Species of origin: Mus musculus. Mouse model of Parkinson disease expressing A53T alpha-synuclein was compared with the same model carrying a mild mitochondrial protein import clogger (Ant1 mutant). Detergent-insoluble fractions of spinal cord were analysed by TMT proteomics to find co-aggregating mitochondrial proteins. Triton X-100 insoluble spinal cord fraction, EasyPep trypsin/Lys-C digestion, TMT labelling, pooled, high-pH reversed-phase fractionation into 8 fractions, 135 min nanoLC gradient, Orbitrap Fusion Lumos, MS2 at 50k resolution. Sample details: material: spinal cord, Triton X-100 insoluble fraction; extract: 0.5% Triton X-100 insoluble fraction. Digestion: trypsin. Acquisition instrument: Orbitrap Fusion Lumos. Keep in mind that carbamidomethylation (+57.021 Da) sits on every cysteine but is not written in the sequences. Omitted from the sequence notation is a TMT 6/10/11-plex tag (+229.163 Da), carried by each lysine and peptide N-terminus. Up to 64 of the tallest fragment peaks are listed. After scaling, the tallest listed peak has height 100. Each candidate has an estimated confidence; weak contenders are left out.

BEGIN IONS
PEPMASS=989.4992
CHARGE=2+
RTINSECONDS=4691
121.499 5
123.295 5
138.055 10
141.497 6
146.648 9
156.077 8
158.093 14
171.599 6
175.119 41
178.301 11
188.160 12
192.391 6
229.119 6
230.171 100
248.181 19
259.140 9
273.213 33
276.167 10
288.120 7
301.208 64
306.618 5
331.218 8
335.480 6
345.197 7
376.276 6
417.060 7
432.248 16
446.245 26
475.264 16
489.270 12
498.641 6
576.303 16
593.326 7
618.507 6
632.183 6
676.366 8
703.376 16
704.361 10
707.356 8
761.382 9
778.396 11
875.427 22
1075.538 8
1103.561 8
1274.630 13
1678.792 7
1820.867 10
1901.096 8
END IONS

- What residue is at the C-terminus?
  R (arginine).

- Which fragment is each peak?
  {"y1 +R": 175.119, "y2 +T": 276.167, "y4 +QA": 475.264, "y6 +VE": 703.376, "y10": 1103.561, "y12 +GN": 1274.630, "b1 +A": 301.208, "b2 +M": 432.248, "b3 +G": 489.270, "b4 +S": 576.303, "b5 +Q": 704.361, "b6 +G": 761.382, "b7 +N": 875.427, "b9 +LS": 1075.538, "y1-NH3": 158.093, "y2-NH3": 259.140, "a1": 273.213, "a5": 676.366, "int(EV)": 229.119, "int(SAE)": 288.120, "tag ion": 230.171}

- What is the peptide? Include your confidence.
  AMGSQGNLSAEVEQATR
Reliability: confident, 99%

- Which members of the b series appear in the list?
  b1, b2, b3, b4, b5, b6, b7 and b9.

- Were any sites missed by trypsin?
  There are none.

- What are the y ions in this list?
  y1, y2, y4, y6, y10 and y12.